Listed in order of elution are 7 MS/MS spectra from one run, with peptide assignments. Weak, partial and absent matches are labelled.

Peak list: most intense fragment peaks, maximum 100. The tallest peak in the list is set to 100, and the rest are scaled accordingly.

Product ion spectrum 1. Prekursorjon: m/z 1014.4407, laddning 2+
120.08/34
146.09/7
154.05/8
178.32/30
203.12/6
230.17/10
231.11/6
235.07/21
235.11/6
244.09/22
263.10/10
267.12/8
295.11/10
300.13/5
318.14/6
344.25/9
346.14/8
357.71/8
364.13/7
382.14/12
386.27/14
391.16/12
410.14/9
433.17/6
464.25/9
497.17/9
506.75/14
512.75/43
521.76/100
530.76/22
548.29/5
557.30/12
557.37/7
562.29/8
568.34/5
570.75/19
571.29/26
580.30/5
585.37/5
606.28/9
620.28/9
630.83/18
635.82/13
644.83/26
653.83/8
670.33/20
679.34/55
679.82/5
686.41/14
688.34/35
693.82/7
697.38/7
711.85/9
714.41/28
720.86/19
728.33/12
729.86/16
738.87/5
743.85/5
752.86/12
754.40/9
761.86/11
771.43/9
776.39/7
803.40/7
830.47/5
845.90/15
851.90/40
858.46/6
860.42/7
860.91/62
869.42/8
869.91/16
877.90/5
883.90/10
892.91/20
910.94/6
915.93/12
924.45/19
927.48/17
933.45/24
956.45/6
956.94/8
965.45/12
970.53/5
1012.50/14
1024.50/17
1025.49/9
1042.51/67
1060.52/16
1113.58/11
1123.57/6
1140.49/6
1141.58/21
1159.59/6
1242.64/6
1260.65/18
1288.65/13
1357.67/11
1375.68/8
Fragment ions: 120.08 (imm(F)) | 230.17 (cleaved tag) | 244.09 (y2-18) | 386.27 (b1) | 391.16 (y3-18) | 410.14 (internal M[+15.9949]FD) | 464.25 (b8-18^2) | 521.76 (b9-17^2) | 557.37 (a4) | 568.34 (b4-17) | 571.29 (b10-17^2) | 585.37 (b4) | 644.83 (b11-17^2) | 686.41 (a5) | 697.38 (b5-17) | 714.41 (b5) | 728.33 (b12-17^2) | 754.40 (b6-17) | 771.43 (b6) | 830.47 (a7) | 858.46 (b7) | 927.48 (b8-18) | 965.45 (precursor-98^2) | 1042.51 (b9-17) | 1141.58 (b10-17) | 1288.65 (b11-17)
Suggested sequence: [+229.1629]-RAGAEGSSNVFS[+79.9663]M[+15.9949]FDQ [0.85]
Calculated monoisotopic mass: 2026.8659 Da; Error: +0.5 ppm; Matched intensity: 34%; Organism: Mus musculus; Order not shown by the fragments: A2-A4, S8-Q16

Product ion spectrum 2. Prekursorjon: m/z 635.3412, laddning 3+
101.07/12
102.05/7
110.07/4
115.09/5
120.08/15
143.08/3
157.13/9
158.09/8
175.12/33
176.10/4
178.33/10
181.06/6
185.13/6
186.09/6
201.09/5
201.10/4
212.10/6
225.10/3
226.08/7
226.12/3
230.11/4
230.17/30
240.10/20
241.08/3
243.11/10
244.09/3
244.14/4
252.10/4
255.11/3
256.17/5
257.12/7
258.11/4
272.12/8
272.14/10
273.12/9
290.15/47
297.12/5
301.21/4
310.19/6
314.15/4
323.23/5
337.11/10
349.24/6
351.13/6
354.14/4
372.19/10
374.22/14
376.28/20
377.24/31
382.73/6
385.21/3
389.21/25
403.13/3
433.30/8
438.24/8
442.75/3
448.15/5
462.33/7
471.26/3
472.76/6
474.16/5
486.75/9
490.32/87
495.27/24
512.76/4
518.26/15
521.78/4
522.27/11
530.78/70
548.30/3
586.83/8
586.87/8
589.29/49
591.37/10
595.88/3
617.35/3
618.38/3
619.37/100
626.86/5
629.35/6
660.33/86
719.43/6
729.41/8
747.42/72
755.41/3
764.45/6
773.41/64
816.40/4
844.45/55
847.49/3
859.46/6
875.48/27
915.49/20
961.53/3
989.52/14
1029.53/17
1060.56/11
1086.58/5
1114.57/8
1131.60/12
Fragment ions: 101.07 (imm(Q)) | 102.05 (imm(E)) | 115.09 (internal AA-28) | 120.08 (imm(F)) | 143.08 (internal AA) | 157.13 (internal AL-28) | 158.09 (y1-17) | 175.12 (y1) | 185.13 (internal AL) | 186.09 (internal NA) | 201.09 (internal AE) | 230.11 (internal EQ-28) | 230.17 (cleaved tag) | 240.10 (internal EQ-18) | 243.11 (internal QN) | 256.17 (internal AAL) | 257.12 (internal QQ) | 258.11 (internal EQ) | 272.12 (internal AAE) | 272.14 (y2-18) | 273.12 (y2-17) | 290.15 (y2) | 314.15 (internal QNA) | 349.24 (a1) | 372.19 (y3-17) | 377.24 (b1) | 385.21 (internal LAAE) | 389.21 (y3) | 462.33 (a2) | 490.32 (b2) | 518.26 (y4) | 589.29 (y5) | 591.37 (a3) | 619.37 (b3) | 660.33 (y6) | 719.43 (a4) | 729.41 (b4-18) | 747.42 (b4) | 755.41 (y7-18) | 773.41 (y7) | 844.45 (y8) | 847.49 (a5) | 875.48 (b5) | 915.49 (y9) | 961.53 (a6) | 989.52 (b6) | 1029.53 (y10) | 1060.56 (b7) | 1114.57 (b8-17) | 1131.60 (b8)
Suggested sequence: [+229.1629]-FLEQQNAALAAEVN[+0.9840]R [0.99]
Calculated monoisotopic mass: 1903.0002 Da; Error: +0.8 ppm; Matched intensity: 73%; Organism: Mus musculus; Order not shown by the fragments: none

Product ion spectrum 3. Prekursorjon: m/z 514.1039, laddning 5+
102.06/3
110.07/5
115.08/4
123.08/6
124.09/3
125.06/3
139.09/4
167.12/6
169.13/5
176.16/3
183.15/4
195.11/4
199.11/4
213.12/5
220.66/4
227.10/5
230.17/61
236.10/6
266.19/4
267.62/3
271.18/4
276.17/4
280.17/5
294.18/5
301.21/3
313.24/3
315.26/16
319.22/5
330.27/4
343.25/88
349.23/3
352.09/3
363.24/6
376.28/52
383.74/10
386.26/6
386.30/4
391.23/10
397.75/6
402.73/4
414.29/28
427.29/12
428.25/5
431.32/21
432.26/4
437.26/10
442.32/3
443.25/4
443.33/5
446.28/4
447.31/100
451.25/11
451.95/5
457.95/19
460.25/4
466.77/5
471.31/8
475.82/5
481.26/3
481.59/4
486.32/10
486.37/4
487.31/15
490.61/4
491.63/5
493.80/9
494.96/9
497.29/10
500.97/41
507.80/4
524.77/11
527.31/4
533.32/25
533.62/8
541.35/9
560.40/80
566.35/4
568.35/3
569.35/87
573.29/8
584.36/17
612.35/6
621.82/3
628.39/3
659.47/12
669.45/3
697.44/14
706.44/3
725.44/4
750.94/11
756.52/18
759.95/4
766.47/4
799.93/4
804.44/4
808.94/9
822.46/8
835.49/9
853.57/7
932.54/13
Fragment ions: 102.06 (imm(E)) | 167.12 (internal PP-28) | 195.11 (internal PP) | 199.11 (internal PE-28) | 227.10 (internal PE) | 230.17 (cleaved tag) | 294.18 (internal PPV) | 315.26 (a1) | 343.25 (b1) | 352.09 (internal PSS[+79.9663]) | 376.28 (y1) | 391.23 (internal PPPV) | 427.29 (y6^2) | 447.31 (y2) | 475.82 (y7^2) | 487.31 (internal K[+229.1629]E) | 541.35 (a3) | 560.40 (y3) | 566.35 (internal K[+229.1629]EP-18) | 569.35 (b3) | 584.36 (internal K[+229.1629]EP) | 659.47 (y4) | 697.44 (internal PIK[+229.1629]E) | 756.52 (y5) | 759.95 (b10-98^2) | 799.93 (b10-18^2) | 808.94 (b10^2) | 822.46 (b6-98) | 853.57 (y6)
Suggested sequence: [+229.1629]-IPEPSS[+79.9663]PIK[+229.1629]EPPPVLAK[+229.1629] [0.85]; alternatively [+229.1629]-IPEPS[+79.9663]SPIK[+229.1629]EPPPVLAK[+229.1629] [0.15]
Calculated monoisotopic mass: 2565.4792 Da; Error: +1.5 ppm; Matched intensity: 57%; Organism: Mus musculus; Order not shown by the fragments: P2-E3, P4-E10

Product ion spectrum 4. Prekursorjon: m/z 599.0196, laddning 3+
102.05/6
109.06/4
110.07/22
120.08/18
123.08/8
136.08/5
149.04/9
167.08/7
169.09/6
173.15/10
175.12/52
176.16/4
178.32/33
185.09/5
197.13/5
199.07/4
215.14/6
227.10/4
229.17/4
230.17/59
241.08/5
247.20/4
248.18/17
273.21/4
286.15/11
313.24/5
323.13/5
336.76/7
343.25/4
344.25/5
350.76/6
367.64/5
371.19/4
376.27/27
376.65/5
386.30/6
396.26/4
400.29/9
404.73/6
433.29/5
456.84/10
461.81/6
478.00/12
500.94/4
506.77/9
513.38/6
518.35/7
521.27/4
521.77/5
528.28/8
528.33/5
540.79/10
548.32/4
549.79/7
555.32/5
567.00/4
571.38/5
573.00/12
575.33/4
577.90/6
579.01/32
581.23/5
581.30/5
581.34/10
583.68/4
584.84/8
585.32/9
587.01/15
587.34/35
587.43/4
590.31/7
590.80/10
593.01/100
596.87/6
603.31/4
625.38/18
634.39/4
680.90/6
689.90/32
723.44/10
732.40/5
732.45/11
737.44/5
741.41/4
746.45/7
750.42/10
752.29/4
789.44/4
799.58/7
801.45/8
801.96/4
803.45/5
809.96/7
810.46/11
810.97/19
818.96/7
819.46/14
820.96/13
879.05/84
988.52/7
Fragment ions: 102.05 (imm(E)) | 175.12 (y1) | 230.17 (cleaved tag) | 286.15 (y2-18) | 350.76 (b2^2) | 376.65 (y6-18^2) | 400.29 (b3^2) | 456.84 (b4^2) | 513.38 (b5^2) | 528.28 (y4-18) | 587.43 (b1) | 593.01 (precursor-18^3) | 596.87 (b6^2) | 603.31 (y5) | 625.38 (b7^2) | 680.90 (b8-18^2) | 689.90 (b8^2) | 737.44 (b9-18^2) | 746.45 (b9^2) | 752.29 (y6-18) | 799.58 (b3) | 801.96 (b10-18^2) | 810.97 (b10^2)
Suggested sequence: [+229.1629]-K[+229.1629]LVILEGELER with a calcium ion in place of two protons (+37.947 Da); the site is not settled [0.90]
Organism: Mus musculus

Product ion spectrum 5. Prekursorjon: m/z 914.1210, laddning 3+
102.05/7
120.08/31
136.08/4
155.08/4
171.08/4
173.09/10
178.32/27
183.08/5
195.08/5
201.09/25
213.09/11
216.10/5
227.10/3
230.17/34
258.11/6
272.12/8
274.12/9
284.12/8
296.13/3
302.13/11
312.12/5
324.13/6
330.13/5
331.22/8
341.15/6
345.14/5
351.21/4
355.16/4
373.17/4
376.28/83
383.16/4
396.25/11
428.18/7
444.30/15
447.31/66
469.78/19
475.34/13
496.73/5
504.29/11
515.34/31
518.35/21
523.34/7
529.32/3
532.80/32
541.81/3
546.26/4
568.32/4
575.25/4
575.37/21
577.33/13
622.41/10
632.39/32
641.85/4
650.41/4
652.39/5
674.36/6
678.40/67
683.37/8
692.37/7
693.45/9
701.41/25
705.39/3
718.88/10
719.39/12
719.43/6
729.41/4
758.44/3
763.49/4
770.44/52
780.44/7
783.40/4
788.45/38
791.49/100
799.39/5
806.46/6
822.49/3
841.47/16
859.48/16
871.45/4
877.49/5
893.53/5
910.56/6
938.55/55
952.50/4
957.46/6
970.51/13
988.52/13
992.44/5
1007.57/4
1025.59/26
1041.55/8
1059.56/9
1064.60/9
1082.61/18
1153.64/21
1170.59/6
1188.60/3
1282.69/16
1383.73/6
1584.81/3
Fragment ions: 102.05 (imm(E)) | 120.08 (imm(F)) | 136.08 (imm(Y)) | 173.09 (internal AQ[+0.9840]-28) | 201.09 (internal AQ[+0.9840]) | 216.10 (internal SGA) | 230.17 (cleaved tag) | 258.11 (internal GAQ[+0.9840]) | 272.12 (internal AEA) | 312.12 (internal EAE-18) | 330.13 (internal EAE) | 331.22 (b1) | 345.14 (internal SGAQ[+0.9840]) | 351.21 (y6-18^2) | 376.28 (y1) | 444.30 (b2) | 447.31 (y2) | 515.34 (b3) | 518.35 (y3) | 575.37 (y4) | 632.39 (y5) | 650.41 (a4) | 678.40 (b4) | 701.41 (y6-18) | 719.43 (y6) | 763.49 (a5) | 788.45 (y7-18) | 791.49 (b5) | 806.46 (y7) | 859.48 (y8-18) | 877.49 (y8) | 910.56 (a6) | 938.55 (b6) | 988.52 (y9-18) | 1007.57 (b7-18) | 1025.59 (b7) | 1059.56 (y10-18) | 1064.60 (b8-18) | 1082.61 (b8) | 1153.64 (b9) | 1188.60 (y11-18) | 1282.69 (b10)
Suggested sequence: [+229.1629]-TLAYLFSGAQ[+0.9840]T[+79.9663]AEAEASSGGAAK[+229.1629] [0.50]; alternatively [+229.1629]-TLAYLFSGAQTAEAEASS[+79.9663]GGAAK[+229.1629] isolated at M+1 [0.40]
Organism: Mus musculus

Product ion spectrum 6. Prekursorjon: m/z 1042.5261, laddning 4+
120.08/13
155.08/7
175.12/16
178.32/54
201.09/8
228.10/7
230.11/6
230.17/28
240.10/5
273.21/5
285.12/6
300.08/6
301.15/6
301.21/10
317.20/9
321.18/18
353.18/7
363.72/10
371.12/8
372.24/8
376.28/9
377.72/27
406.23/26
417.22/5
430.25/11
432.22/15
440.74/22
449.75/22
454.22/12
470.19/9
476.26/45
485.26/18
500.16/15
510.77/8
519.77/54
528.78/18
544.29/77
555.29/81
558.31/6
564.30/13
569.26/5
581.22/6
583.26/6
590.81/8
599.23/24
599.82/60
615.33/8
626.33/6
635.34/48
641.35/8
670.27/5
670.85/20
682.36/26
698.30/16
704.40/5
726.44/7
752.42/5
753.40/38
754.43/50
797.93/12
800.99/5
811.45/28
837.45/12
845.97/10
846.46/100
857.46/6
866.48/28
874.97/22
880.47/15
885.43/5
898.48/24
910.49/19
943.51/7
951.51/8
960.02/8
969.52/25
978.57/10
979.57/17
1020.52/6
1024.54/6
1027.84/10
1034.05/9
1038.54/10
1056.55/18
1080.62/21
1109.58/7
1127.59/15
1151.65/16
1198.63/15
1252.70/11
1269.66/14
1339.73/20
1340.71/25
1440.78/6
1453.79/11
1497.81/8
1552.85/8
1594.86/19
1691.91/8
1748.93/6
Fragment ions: 175.12 (y1) | 230.11 (internal ASA) | 230.17 (cleaved tag) | 273.21 (a1) | 301.15 (internal ASAA) | 301.21 (b1) | 430.25 (b2) | 432.22 (y3) | 544.29 (b3) | 641.35 (b4) | 682.36 (y5) | 726.44 (a5) | 753.40 (y6) | 754.43 (b5) | 811.45 (b6) | 837.45 (y16-98^2) | 866.48 (y7) | 880.47 (b7-18) | 898.48 (b7) | 951.51 (b8-18) | 969.52 (b8) | 979.57 (y8) | 1038.54 (b9-18) | 1056.55 (b9) | 1080.62 (y9) | 1109.58 (b10-18) | 1127.59 (b10) | 1151.65 (y10) | 1198.63 (b11) | 1252.70 (y11) | 1269.66 (b12) | 1339.73 (y12) | 1340.71 (b13) | 1453.79 (b14) | 1552.85 (b15) | 1748.93 (b17-18)
Suggested sequence: [+229.1629]-AENPLGSASAAAALVVDSDAEVAGPPGT[+79.9663]STATLLAHLQQ[+0.9840]R [0.60]; alternatively [+229.1629]-AENPLGSASAAAALVVDSDAEVAGPPGT[+79.9663]STATLLAHLQ[+0.9840]QR [0.25]
Organism: Mus musculus

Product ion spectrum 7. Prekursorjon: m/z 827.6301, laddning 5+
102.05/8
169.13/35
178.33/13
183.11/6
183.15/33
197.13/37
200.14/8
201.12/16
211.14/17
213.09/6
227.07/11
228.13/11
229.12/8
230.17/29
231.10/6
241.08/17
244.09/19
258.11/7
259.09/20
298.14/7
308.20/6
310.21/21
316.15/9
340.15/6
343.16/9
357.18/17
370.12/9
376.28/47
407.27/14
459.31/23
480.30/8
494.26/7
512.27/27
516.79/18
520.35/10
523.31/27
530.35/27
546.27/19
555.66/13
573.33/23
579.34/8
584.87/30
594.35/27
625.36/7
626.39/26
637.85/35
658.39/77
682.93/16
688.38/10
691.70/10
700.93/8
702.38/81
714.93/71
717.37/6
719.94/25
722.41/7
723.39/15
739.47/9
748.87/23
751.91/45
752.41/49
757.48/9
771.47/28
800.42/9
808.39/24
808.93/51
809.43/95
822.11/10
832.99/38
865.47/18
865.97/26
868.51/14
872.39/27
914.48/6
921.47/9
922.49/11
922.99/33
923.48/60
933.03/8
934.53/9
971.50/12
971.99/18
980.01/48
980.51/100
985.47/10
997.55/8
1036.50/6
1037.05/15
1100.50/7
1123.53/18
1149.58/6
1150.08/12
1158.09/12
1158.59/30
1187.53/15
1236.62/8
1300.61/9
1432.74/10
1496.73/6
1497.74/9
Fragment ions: 102.05 (imm(E)) | 230.17 (cleaved tag) | 298.14 (internal LSD-18) | 308.20 (internal PIP) | 310.21 (internal IPV) | 316.15 (internal LSD) | 343.16 (internal EVN) | 357.18 (internal IQD) | 376.28 (y1) | 407.27 (internal PIPV) | 459.31 (y2-64) | 512.27 (internal PVLSD) | 516.79 (b5^2) | 520.35 (internal PIPVL) | 523.31 (y2) | 530.35 (y3-64) | 546.27 (b3) | 573.33 (b6^2) | 594.35 (y3) | 625.36 (internal PVLSDL) | 637.85 (b7^2) | 702.38 (b8^2) | 723.39 (y4) | 748.87 (y11^2) | 751.91 (b9^2) | 752.41 (b9^2 M+1) | 800.42 (b10-17^2) | 808.39 (y5-64) | 808.93 (b10^2) | 809.43 (b10^2 M+1) | 865.47 (b11^2) | 865.97 (b11^2 M+1) | 872.39 (y5) | 914.48 (b12-17^2) | 921.47 (y6-64) | 922.99 (b12^2) | 923.48 (b12^2 M+1) | 971.50 (b13-17^2) | 971.99 (b13-17^2 M+1) | 980.01 (b13^2) | 980.51 (b13^2 M+1) | 985.47 (y6) | 1036.50 (y7-64) | 1100.50 (y7) | 1123.53 (y8-64) | 1149.58 (b16-17^2) | 1150.08 (b16-17^2 M+1) | 1158.09 (b16^2) | 1158.59 (b16^2 M+1) | 1187.53 (y8) | 1236.62 (y9-64) | 1300.61 (y9) | 1432.74 (y11-64) | 1496.73 (y11) | 1497.74 (y11 M+1)
Suggested sequence: [+229.1629]-SNDK[+229.1629]ELEEVNLN[+0.9840]NIQDIPIPVLSDLC[+45.9877]EAM[+15.9949]K[+229.1629] [0.55]; alternatively [+229.1629]-SNDK[+229.1629]ELEEVNLNN[+0.9840]IQDIPIPVLSDLC[+45.9877]EAM[+15.9949]K[+229.1629] [0.25]; alternatively [+229.1629]-SNDK[+229.1629]ELEEVN[+0.9840]LNNIQDIPIPVLSDLC[+45.9877]EAM[+15.9949]K[+229.1629] [0.15]
Organism: Mus musculus

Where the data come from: The sample analysed here came from Mus musculus. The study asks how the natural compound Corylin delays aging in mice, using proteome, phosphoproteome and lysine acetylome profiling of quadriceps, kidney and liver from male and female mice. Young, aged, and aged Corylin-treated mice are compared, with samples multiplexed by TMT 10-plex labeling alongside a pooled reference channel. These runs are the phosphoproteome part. Sample details: strain: C57BL/6J; material: quadriceps muscle; extract: TiO2 phosphopeptide enrichment (acetyl-lysine flow-through); sex: male; mixed groups: young, aged, aged + Corylin, pooled reference. Digestion enzyme: trypsin. The mass spectrometer was Orbitrap Fusion Lumos.